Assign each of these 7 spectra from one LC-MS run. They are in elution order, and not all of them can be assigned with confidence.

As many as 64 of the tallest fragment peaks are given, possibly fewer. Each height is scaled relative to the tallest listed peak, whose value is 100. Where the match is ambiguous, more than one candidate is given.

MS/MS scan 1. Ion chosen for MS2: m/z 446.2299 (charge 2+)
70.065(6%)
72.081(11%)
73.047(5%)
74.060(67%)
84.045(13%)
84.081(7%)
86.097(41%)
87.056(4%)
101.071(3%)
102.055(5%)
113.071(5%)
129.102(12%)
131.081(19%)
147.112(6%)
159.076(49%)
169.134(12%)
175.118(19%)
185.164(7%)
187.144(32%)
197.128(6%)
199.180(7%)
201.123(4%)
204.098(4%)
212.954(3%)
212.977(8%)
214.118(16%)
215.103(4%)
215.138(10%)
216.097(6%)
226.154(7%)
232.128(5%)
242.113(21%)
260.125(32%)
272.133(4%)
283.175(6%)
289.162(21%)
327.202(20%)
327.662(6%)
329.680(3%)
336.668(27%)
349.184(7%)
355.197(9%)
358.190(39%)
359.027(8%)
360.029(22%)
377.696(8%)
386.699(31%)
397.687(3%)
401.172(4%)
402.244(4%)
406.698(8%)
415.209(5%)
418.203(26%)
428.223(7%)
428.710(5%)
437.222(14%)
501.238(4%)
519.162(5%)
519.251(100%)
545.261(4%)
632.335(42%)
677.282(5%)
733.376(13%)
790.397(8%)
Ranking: {"TGTLTQ(+0.98)NR": "95%"}
Chemical formula: C35H62N12O15 | Bonds covered: 7 of 7 | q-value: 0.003 | Measured neutral mass: 890.445 Da
Ions assigned:
70.065(6%) = none
72.081(11%) = none
73.047(5%) = none
74.060(67%) = a1
84.045(13%) = none
84.081(7%) = none
86.097(41%) = imm L/I
87.056(4%) = imm N
101.071(3%) = none
102.055(5%) = none
113.071(5%) = none
129.102(12%) = none
131.081(19%) = a2
147.112(6%) = none
159.076(49%) = b2
169.134(12%) = none
175.118(19%) = y1
185.164(7%) = none
187.144(32%) = TL-CO internal
197.128(6%) = TL-H2O internal
199.180(7%) = none
201.123(4%) = none
204.098(4%) = none
212.954(3%) = none
212.977(8%) = none
214.118(16%) = none
215.103(4%) = none
215.138(10%) = TL internal
216.097(6%) = none
226.154(7%) = none
232.128(5%) = a3
242.113(21%) = b3-H2O
260.125(32%) = b3
272.133(4%) = y2-NH3
283.175(6%) = none
289.162(21%) = y2
327.202(20%) = none
327.662(6%) = none
329.680(3%) = none
336.668(27%) = none
349.184(7%) = none
355.197(9%) = b4-H2O
358.190(39%) = y6-H2O²⁺
359.027(8%) = none
360.029(22%) = none
377.696(8%) = none
386.699(31%) = y7-H2O²⁺
397.687(3%) = none
401.172(4%) = y3-NH3
402.244(4%) = none
406.698(8%) = none
415.209(5%) = none
418.203(26%) = y3
428.223(7%) = none
428.710(5%) = none
437.222(14%) = parent-H2O²⁺
501.238(4%) = y4-H2O
519.162(5%) = none
519.251(100%) = y4
545.261(4%) = none
632.335(42%) = y5
677.282(5%) = none
733.376(13%) = y6
790.397(8%) = y7

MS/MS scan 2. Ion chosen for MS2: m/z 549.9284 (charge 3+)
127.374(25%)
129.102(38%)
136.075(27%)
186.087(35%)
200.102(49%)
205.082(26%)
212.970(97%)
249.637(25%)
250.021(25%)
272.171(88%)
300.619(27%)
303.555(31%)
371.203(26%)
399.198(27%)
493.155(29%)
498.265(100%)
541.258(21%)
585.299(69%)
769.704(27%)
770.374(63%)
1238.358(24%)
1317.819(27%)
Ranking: {"AGGGGVSYTQGQSPEPR": "90%"}
Chemical formula: C68H106N22O26 | Bonds covered: 6 of 16 | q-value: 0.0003 | Measured neutral mass: 1646.763 Da | Cleavage: one end was not made by the enzyme
Ions assigned:
127.374(25%) = none
129.102(38%) = none
136.075(27%) = imm Y
186.087(35%) = b3
200.102(49%) = none
205.082(26%) = none
212.970(97%) = none
249.637(25%) = y4²⁺
250.021(25%) = none
272.171(88%) = y2
300.619(27%) = none
303.555(31%) = none
371.203(26%) = a6
399.198(27%) = b6
493.155(29%) = none
498.265(100%) = y4
541.258(21%) = none
585.299(69%) = y5
769.704(27%) = none
770.374(63%) = y7
1238.358(24%) = none
1317.819(27%) = none

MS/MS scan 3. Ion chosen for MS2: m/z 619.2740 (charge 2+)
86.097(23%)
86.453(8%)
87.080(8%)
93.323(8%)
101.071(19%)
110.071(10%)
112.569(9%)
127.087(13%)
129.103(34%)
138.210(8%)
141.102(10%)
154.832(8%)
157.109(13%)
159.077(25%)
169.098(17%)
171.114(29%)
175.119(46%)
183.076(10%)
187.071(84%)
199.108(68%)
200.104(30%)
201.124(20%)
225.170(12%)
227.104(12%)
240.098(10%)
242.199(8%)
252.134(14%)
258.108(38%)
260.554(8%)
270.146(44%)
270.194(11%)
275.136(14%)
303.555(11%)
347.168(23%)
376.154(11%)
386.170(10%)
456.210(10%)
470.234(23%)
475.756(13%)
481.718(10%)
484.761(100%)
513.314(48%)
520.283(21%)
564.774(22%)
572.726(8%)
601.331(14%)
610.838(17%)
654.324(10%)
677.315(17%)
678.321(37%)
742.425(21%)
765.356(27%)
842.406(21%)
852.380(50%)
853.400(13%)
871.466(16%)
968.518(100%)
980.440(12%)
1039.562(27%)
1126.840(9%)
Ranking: {"DAAQSSP(+15.99)AFGDR": "70%"}
Measured neutral mass: 1236.533 Da
Ions assigned:
86.097(23%) = none
86.453(8%) = none
87.080(8%) = none
93.323(8%) = none
101.071(19%) = imm Q
110.071(10%) = none
112.569(9%) = none
127.087(13%) = none
129.103(34%) = none
138.210(8%) = none
141.102(10%) = none
154.832(8%) = none
157.109(13%) = y1-H2O
159.077(25%) = a2
169.098(17%) = none
171.114(29%) = none
175.119(46%) = y1
183.076(10%) = none
187.071(84%) = b2
199.108(68%) = none
200.104(30%) = none
201.124(20%) = none
225.170(12%) = none
227.104(12%) = none
240.098(10%) = b3-H2O
242.199(8%) = none
252.134(14%) = none
258.108(38%) = b3
260.554(8%) = none
270.146(44%) = none
270.194(11%) = none
275.136(14%) = none
303.555(11%) = none
347.168(23%) = y3
376.154(11%) = none
386.170(10%) = b4
456.210(10%) = none
470.234(23%) = none
475.756(13%) = none
481.718(10%) = y9-H2O²⁺
484.761(100%) = none
513.314(48%) = none
520.283(21%) = none
564.774(22%) = none
572.726(8%) = none
601.331(14%) = none
610.838(17%) = none
654.324(10%) = none
677.315(17%) = none
678.321(37%) = y6
742.425(21%) = none
765.356(27%) = y7
842.406(21%) = none
852.380(50%) = y8
853.400(13%) = none
871.466(16%) = none
968.518(100%) = none
980.440(12%) = y9
1039.562(27%) = none
1126.840(9%) = none

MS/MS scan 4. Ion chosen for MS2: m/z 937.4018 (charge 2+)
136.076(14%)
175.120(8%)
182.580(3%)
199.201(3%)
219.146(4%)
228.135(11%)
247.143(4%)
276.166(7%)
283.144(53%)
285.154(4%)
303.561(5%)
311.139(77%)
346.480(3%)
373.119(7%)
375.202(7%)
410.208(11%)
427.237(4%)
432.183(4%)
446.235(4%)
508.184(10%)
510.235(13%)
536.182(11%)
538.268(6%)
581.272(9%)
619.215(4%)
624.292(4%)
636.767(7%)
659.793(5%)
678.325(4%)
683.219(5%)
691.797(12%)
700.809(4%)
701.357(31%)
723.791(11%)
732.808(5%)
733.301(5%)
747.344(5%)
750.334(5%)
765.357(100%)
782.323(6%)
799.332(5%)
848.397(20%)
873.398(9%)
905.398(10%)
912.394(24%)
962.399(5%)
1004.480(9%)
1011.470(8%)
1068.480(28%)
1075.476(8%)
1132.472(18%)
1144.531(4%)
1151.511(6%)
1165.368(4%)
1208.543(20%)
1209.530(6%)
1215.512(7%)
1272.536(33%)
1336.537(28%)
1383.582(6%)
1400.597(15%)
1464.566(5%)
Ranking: {"YFVQGMGYM(+31.99)PSASM(+15.99)TR": "85%"}
Chemical formula: C80H120N20O26S3 | Bonds covered: 8 of 15 | Measured neutral mass: 1872.789 Da
Ions assigned:
136.076(14%) = imm Y
175.120(8%) = y1
182.580(3%) = none
199.201(3%) = none
219.146(4%) = none
228.135(11%) = VQ internal
247.143(4%) = FV internal
276.166(7%) = y2
283.144(53%) = a2
285.154(4%) = VQG internal
303.561(5%) = none
311.139(77%) = b2
346.480(3%) = none
373.119(7%) = none
375.202(7%) = FVQ internal
410.208(11%) = b3
427.237(4%) = none
432.183(4%) = none
446.235(4%) = y4-CH4SO
508.184(10%) = none
510.235(13%) = y4
536.182(11%) = none
538.268(6%) = b4
581.272(9%) = y5
619.215(4%) = none
624.292(4%) = none
636.767(7%) = none
659.793(5%) = none
678.325(4%) = none
683.219(5%) = none
691.797(12%) = none
700.809(4%) = none
701.357(31%) = y7-CH4SO
723.791(11%) = y13-H2O²⁺
732.808(5%) = y13²⁺
733.301(5%) = none
747.344(5%) = y7-H2O
750.334(5%) = none
765.357(100%) = y7
782.323(6%) = none
799.332(5%) = none
848.397(20%) = none
873.398(9%) = none
905.398(10%) = parent-CH4SO²⁺
912.394(24%) = none
962.399(5%) = none
1004.480(9%) = none
1011.470(8%) = none
1068.480(28%) = none
1075.476(8%) = none
1132.472(18%) = none
1144.531(4%) = none
1151.511(6%) = none
1165.368(4%) = none
1208.543(20%) = none
1209.530(6%) = none
1215.512(7%) = y11-CH4SO
1272.536(33%) = y12-CH4SO
1336.537(28%) = y12
1383.582(6%) = none
1400.597(15%) = y13-CH4SO
1464.566(5%) = none

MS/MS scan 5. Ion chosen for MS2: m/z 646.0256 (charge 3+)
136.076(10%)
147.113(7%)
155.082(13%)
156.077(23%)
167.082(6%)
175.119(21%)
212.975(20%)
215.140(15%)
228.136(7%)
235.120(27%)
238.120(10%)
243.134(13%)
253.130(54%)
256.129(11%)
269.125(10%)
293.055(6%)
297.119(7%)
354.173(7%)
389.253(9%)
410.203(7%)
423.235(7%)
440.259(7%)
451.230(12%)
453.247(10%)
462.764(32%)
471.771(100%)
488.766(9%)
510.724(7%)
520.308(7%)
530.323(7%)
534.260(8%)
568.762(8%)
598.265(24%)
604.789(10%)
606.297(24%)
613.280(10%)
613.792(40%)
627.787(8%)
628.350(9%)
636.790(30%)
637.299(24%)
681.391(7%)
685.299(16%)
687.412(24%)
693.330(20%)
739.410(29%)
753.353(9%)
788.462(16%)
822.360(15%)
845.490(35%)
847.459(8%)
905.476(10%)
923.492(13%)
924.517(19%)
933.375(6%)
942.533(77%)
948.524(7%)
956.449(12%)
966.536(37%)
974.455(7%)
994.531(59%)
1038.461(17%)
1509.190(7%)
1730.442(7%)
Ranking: {"LQ(+0.98)TRPAAPSAPGTGQLTLR": "98%"}
Chemical formula: C83H142N26O27 | Bonds covered: 9 of 18 | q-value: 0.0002 | Measured neutral mass: 1935.055 Da
Ions assigned:
136.076(10%) = none
147.113(7%) = none
155.082(13%) = PG internal
156.077(23%) = none
167.082(6%) = none
175.119(21%) = y1
212.975(20%) = none
215.140(15%) = a2
228.136(7%) = none
235.120(27%) = none
238.120(10%) = APS-H2O internal
243.134(13%) = b2
253.130(54%) = none
256.129(11%) = APS internal
269.125(10%) = none
293.055(6%) = none
297.119(7%) = none
354.173(7%) = none
389.253(9%) = y3
410.203(7%) = PSAPG internal
423.235(7%) = none
440.259(7%) = none
451.230(12%) = none
453.247(10%) = b9-H2O²⁺
462.764(32%) = y9-H2O²⁺
471.771(100%) = y9²⁺
488.766(9%) = b10-H2O²⁺
510.724(7%) = none
520.308(7%) = none
530.323(7%) = none
534.260(8%) = none
568.762(8%) = none
598.265(24%) = none
604.789(10%) = none
606.297(24%) = none
613.280(10%) = none
613.792(40%) = none
627.787(8%) = none
628.350(9%) = none
636.790(30%) = none
637.299(24%) = none
681.391(7%) = none
685.299(16%) = none
687.412(24%) = y6
693.330(20%) = none
739.410(29%) = b7
753.353(9%) = none
788.462(16%) = y7
822.360(15%) = none
845.490(35%) = y8
847.459(8%) = y17²⁺
905.476(10%) = b9-H2O
923.492(13%) = b9
924.517(19%) = y9-H2O
933.375(6%) = none
942.533(77%) = y9
948.524(7%) = none
956.449(12%) = none
966.536(37%) = a10
974.455(7%) = none
994.531(59%) = b10
1038.461(17%) = none
1509.190(7%) = none
1730.442(7%) = none

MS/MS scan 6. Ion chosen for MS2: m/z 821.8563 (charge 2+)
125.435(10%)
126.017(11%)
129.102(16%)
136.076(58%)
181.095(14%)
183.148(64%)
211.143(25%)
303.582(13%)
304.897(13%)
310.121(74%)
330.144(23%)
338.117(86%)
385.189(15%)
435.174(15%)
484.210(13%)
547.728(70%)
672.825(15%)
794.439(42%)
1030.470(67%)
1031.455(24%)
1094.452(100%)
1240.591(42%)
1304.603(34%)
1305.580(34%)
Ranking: {"YC(+71.04)PIPDM(+15.99)LC(+71.04)ESGR selected as M+1": "35%"}
Measured neutral mass: 1641.698 Da (M+1 peak)
Ions assigned:
125.435(10%) = none
126.017(11%) = none
129.102(16%) = none
136.076(58%) = imm Y
181.095(14%) = none
183.148(64%) = PI-CO internal
211.143(25%) = PI internal
303.582(13%) = none
304.897(13%) = none
310.121(74%) = a2
330.144(23%) = none
338.117(86%) = b2
385.189(15%) = C(+71.04)PI internal
435.174(15%) = b3
484.210(13%) = none
547.728(70%) = y9²⁺
672.825(15%) = none
794.439(42%) = none
1030.470(67%) = none
1031.455(24%) = none
1094.452(100%) = y9
1240.591(42%) = y11-CH4SO
1304.603(34%) = y11
1305.580(34%) = none

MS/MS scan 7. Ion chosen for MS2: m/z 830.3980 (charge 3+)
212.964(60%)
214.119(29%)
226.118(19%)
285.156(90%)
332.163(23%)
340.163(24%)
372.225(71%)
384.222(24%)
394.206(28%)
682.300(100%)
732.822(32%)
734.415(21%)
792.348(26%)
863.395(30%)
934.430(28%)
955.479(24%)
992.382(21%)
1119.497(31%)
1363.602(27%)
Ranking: {"VNAVNPTVVMTPM(+15.99)GQAAW(+31.99)SDPQK": "35%"}
Measured neutral mass: 2488.172 Da
Ions assigned:
212.964(60%) = none
214.119(29%) = b2
226.118(19%) = PQ internal
285.156(90%) = b3
332.163(23%) = VMT internal
340.163(24%) = none
372.225(71%) = y3
384.222(24%) = b4
394.206(28%) = none
682.300(100%) = y12²⁺
732.822(32%) = y13²⁺
734.415(21%) = none
792.348(26%) = y6
863.395(30%) = y7
934.430(28%) = y8
955.479(24%) = none
992.382(21%) = none
1119.497(31%) = y10
1363.602(27%) = y12

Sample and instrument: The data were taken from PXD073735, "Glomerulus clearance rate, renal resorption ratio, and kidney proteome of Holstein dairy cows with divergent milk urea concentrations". Organism of origin: Bos taurus. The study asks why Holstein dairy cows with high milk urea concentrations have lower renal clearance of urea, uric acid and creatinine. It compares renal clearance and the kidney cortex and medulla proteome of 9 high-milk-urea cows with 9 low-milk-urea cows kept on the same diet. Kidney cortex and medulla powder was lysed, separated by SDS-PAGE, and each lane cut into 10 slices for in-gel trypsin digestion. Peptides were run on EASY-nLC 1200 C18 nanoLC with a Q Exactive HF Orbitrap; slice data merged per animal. Experimental condition: strain: German Holstein; material: kidney cortex and medulla; medium: total mixed ration, 15% crude protein. The peptides result from digestion with trypsin. Measured on Q Exactive HF.